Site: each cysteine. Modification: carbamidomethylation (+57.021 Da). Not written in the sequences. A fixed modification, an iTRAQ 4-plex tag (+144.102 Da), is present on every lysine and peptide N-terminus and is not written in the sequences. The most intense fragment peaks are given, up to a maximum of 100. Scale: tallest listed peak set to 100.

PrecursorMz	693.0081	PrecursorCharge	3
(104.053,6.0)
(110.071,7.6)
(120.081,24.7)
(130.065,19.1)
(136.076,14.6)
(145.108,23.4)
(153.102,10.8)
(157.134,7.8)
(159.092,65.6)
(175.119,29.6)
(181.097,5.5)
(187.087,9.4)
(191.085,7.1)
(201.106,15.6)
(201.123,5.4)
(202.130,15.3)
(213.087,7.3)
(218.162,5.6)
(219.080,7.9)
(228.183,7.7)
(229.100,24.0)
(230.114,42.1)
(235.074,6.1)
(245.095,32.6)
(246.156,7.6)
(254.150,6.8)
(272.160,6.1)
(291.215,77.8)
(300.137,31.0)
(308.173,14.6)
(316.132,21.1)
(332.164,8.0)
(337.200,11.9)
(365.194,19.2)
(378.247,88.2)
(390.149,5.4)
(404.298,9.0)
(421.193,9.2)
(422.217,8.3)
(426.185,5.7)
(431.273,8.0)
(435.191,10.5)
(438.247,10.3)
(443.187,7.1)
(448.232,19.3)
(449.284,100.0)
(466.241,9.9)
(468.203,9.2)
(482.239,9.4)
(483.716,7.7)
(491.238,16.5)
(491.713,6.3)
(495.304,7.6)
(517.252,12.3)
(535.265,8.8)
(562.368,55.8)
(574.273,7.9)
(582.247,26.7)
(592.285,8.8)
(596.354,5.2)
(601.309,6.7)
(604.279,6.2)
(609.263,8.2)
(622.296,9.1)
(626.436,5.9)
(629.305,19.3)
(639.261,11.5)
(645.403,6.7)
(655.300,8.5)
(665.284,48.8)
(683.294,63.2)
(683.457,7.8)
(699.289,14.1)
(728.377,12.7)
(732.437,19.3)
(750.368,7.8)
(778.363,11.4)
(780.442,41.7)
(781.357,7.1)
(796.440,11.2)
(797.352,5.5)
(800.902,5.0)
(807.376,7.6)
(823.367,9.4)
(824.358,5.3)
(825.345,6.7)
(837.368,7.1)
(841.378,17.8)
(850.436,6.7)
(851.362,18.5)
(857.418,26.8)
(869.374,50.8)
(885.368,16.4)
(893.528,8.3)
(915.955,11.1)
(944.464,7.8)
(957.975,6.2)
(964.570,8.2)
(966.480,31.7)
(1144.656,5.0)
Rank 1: YCNTWPM(ox)AISMLASK 0.99
Modified residues: oxidation on M7
Formula: C86[13C]6H145N21[15N]2O25S3
Monoisotopic mass: 2076.0086 Da
Precursor error: -3.0 ppm
Explained intensity: 51%
Cleavages seen: 12 of 14
Source protein: Sorbitol dehydrogenase (Sord, Q64442)
Taxon: Mus musculus
Residues the ladder does not order: P6-M7, S10-M11
Peak identities: 449.284 -> y3; 378.247 -> y2; 291.215 -> y1; 159.092 -> immonium W; 683.294 -> b4; 562.368 -> y4; 869.374 -> b5; 665.284 -> b4-H2O; 780.442 -> y6; 245.095 -> int(PM(ox)); 582.247 -> b3; 145.108 -> intact tag; 316.132 -> int(PM(ox)A); 851.362 -> b5-H2O; 841.378 -> a5; 308.173 -> b1; 136.076 -> immonium Y; 468.203 -> b2; 655.300 -> a4; 893.528 -> y7; 964.570 -> y8; 332.164 -> int(M(ox)AI); 431.273 -> y3-H2O; 219.080 -> int(M(ox)A); 191.085 -> int(M(ox)A-CO); 254.150 -> int(AIS-H2O); 272.160 -> int(AIS); 104.053 -> immonium M; 201.123 -> int(IS); 1144.656 -> y10-CH4SO

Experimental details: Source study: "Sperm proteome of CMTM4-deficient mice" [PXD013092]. Sample: Mus musculus. Digestion of the proteins employed trypsin. For these measurements the instrument was Q Exactive.